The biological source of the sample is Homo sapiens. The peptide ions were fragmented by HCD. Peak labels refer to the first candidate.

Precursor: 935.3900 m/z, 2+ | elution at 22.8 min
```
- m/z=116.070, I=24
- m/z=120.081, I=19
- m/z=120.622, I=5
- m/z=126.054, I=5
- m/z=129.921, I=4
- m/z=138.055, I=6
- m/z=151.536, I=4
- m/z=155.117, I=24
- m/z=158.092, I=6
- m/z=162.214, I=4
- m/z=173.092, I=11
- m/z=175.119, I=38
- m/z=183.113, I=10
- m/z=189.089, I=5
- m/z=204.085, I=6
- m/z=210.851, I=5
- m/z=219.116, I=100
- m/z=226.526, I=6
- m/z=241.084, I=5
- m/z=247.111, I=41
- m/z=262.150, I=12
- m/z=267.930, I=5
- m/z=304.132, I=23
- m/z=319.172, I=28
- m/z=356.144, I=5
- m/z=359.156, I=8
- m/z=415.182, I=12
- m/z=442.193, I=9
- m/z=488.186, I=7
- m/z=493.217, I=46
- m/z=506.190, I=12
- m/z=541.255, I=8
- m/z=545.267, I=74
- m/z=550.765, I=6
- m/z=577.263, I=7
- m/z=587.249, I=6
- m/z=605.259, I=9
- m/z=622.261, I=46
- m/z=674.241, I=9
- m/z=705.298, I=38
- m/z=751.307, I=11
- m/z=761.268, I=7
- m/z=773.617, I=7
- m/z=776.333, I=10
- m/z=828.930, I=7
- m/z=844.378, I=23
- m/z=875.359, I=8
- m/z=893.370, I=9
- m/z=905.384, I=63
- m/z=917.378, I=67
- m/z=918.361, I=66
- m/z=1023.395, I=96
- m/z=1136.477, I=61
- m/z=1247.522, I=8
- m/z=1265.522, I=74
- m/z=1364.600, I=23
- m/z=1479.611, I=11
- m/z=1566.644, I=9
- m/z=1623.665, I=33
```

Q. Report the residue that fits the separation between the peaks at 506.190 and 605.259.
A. The separation is 99.069, consistent with valine (V) at residue mass 99.068.

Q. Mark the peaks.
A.
* 175.119 = y1 +R
* 262.150 = y2 +S
* 319.172 = y3 +G
* 545.267 = y5 +PE
* 705.298 = y6 +C[Carbamidomethyl]
* 776.333 = y7 +A
* 1023.395 = y9 +SC[Carbamidomethyl]
* 1136.477 = y10 +L
* 1265.522 = y11 +E
* 1364.600 = y12 +V
* 1479.611 = y13 +D
* 1566.644 = y14 +S
* 1623.665 = y15 +G
* 247.111 = b2 +M[Oxidation]V
* 304.132 = b3 +G
* 506.190 = b5 +SD
* 605.259 = b6 +V
* 158.092 = y1-NH3
* 918.361 = y8-H2O
* 1247.522 = y11-H2O
* 183.113 = b2-CH4SO
* 442.193 = b5-CH4SO
* 587.249 = b6-H2O
* 219.116 = a2
* 577.263 = a6
* 359.156 = VGSD internal

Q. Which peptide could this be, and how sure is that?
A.
- M[Oxidation]VGSDVELSC[Carbamidomethyl]AC[Carbamidomethyl]PEGSR 99%

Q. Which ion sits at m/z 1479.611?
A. That peak, m/z 1479.611, is y13: the last 13 residues (DVELSCACPEGSR), charge 1+.

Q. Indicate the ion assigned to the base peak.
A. The ion at m/z 219.116 is a2, corresponding to the first 2 residues (MV), charge 1+, minus CO.

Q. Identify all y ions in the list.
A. y1, y2, y3, y5, y6, y7, y9, y10, y11, y12, y13, y14 and y15.

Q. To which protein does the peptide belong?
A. ICOS ligand (ICOSLG, O75144), residues 28 to 44.